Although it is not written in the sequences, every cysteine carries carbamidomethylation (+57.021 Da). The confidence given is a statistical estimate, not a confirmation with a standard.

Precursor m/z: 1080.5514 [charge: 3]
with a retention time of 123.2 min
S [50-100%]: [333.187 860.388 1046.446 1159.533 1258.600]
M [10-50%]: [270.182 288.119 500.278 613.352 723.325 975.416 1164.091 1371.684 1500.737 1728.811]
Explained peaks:
y3	333.187
y11	1159.533
y10	1046.446
y8	860.388
y12	1258.600
y13	1371.684
y9	975.416
GET internal	288.119
y7	723.325
y14	1500.737
b5	500.278
y16	1728.811
b3	270.182
b6	613.352
Candidates:
  VIGETIDSVLAQEGVDLELVIADHSSTDGTR - fairly confident, 90%

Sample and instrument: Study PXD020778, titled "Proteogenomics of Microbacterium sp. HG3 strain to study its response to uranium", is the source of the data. Sample source (organism): Microbacterium sp. Sample details: strain: HG3. The digesting enzyme was trypsin. Data acquired on Q Exactive HF.